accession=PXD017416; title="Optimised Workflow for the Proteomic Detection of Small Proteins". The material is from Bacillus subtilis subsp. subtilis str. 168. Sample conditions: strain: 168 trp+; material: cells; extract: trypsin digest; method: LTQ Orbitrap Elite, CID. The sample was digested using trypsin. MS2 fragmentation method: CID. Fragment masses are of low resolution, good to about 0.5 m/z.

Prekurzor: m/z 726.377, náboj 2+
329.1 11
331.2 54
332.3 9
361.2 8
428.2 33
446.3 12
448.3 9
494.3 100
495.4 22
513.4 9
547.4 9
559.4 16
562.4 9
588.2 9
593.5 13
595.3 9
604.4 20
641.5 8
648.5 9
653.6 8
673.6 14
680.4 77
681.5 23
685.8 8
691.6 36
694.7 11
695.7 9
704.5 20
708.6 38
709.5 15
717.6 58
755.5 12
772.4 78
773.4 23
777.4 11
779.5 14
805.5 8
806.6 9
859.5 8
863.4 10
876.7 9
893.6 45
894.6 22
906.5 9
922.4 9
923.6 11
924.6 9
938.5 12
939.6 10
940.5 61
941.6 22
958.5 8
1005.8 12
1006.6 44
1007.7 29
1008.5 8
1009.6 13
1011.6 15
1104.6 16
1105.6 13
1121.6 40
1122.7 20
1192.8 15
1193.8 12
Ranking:
- (cam)-SDSVLNVSVYPSK (35%)
Peak annotations:
b3-18 329.1
y3 331.2
b4-18 428.2
b4 446.3
y4 494.3
y4 iso1 495.4
b5 559.4
y5 593.5
y6 680.4
y6 iso1 681.5
p-18^2 717.6
b7-17 755.5
b7 772.4
b7 iso1 773.4
y7 779.5
b8 859.5
y8 893.6
y8 iso1 894.6
b9-18 940.5
b9-18 iso1 941.6
b9 958.5
y9 1006.6
y9 iso1 1007.7
b10-17 1104.6
b10 1121.6
b10 iso1 1122.7
y11 1192.8
y11 iso1 1193.8